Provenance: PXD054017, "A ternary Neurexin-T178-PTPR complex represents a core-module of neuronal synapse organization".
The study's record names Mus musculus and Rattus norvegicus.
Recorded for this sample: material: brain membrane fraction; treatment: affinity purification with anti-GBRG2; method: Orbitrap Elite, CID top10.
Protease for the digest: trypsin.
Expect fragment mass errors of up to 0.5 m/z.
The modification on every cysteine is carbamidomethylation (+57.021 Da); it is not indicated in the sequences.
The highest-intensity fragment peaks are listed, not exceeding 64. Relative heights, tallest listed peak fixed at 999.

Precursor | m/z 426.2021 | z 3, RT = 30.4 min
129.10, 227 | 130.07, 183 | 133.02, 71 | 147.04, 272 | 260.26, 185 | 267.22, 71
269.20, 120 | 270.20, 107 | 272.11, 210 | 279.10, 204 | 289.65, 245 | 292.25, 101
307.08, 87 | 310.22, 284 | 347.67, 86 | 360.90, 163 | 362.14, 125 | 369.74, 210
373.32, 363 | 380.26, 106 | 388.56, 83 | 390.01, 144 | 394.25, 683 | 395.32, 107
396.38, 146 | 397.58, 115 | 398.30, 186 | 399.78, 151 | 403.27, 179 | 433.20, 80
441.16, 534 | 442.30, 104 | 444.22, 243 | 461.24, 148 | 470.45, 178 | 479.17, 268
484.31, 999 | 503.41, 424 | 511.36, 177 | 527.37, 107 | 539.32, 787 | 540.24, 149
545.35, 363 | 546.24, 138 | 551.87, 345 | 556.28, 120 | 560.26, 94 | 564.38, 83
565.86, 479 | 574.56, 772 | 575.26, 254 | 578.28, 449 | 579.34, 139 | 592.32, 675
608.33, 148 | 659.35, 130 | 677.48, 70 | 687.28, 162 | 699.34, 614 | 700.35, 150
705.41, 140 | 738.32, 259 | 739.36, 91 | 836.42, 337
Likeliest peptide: (fo)-SRPGLCHMYK (65%); alternatively S(fo)RPGLCHMYK (20%)
Interpreted peaks, taking the likeliest candidate: {"y1-18": 129.10, "y1": 147.04, "b2": 272.11, "y4^2+": 289.65, "y2": 310.22, "y5^2+": 369.74, "y3": 441.16, "y3 iso1": 442.30, "b8^2+": 484.31, "y8^2+": 503.41, "b5": 539.32, "b5 iso1": 540.24, "y4-18": 560.26, "b9^2+": 565.86, "y4": 578.28, "y4 iso1": 579.34, "b6": 699.34, "b6 iso1": 700.35, "y5": 738.32, "y5 iso1": 739.36, "b7": 836.42}